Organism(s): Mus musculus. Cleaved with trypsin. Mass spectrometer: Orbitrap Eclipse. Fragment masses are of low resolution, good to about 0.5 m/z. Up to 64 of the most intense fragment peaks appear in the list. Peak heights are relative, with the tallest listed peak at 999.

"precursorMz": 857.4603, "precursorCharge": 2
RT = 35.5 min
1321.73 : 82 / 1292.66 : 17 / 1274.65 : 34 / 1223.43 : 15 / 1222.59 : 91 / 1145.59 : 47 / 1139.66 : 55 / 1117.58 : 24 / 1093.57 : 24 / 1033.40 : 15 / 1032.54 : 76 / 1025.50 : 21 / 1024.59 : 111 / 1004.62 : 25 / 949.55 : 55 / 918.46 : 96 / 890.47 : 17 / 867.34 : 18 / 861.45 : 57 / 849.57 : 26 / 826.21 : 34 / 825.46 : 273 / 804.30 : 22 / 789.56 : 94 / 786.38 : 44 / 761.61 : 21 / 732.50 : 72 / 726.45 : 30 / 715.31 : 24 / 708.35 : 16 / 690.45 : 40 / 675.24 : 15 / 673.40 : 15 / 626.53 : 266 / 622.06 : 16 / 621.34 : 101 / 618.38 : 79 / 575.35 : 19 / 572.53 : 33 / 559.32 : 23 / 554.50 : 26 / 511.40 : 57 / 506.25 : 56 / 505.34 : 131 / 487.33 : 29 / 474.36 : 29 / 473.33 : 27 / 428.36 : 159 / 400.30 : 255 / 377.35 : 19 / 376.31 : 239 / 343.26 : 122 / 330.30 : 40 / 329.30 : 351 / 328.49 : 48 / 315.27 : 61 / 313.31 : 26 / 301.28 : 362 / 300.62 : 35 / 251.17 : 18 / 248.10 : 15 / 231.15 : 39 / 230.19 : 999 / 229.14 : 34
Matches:
  [TMT6plex]-VVM[Oxidation]DYENLEK[TMT6plex] | 0.99
Elemental formula: C70[13C]8H126N14[15N]2O24S
Bond coverage: 9 of 9
Marked peaks:
1321.73 : 82 <b9-NH3+> / 1292.66 : 17 <?> / 1274.65 : 34 <?> / 1223.43 : 15 <?> / 1222.59 : 91 <?> / 1145.59 : 47 <?> / 1139.66 : 55 <y7+> / 1117.58 : 24 <?> / 1093.57 : 24 <?> / 1033.40 : 15 <?> / 1032.54 : 76 <?> / 1025.50 : 21 <y6+ 13C> / 1024.59 : 111 <y6+> / 1004.62 : 25 <?> / 949.55 : 55 <?> / 918.46 : 96 <?> / 890.47 : 17 <?> / 867.34 : 18 <?> / 861.45 : 57 <y5+> / 849.57 : 26 <?> / 826.21 : 34 <?> / 825.46 : 273 <a5+> / 804.30 : 22 <?> / 789.56 : 94 <?> / 786.38 : 44 <?> / 761.61 : 21 <?> / 732.50 : 72 <y4+> / 726.45 : 30 <?> / 715.31 : 24 <?> / 708.35 : 16 <?> / 690.45 : 40 <b4+> / 675.24 : 15 <?> / 673.40 : 15 <?> / 626.53 : 266 <?> / 622.06 : 16 <?> / 621.34 : 101 <?> / 618.38 : 79 <y3+> / 575.35 : 19 <b3+> / 572.53 : 33 <?> / 559.32 : 23 <?> / 554.50 : 26 <?> / 511.40 : 57 <?> / 506.25 : 56 <y2+ 13C> / 505.34 : 131 <y2+> / 487.33 : 29 <y2-H2O+> / 474.36 : 29 <?> / 473.33 : 27 <?> / 428.36 : 159 <b2+> / 400.30 : 255 <a2+> / 377.35 : 19 <y1+ 13C> / 376.31 : 239 <y1+> / 343.26 : 122 <?> / 330.30 : 40 <?> / 329.30 : 351 <b1+> / 328.49 : 48 <?> / 315.27 : 61 <?> / 313.31 : 26 <?> / 301.28 : 362 <a1+> / 300.62 : 35 <?> / 251.17 : 18 <?> / 248.10 : 15 <?> / 231.15 : 39 <?> / 230.19 : 999 <?> / 229.14 : 34 <?>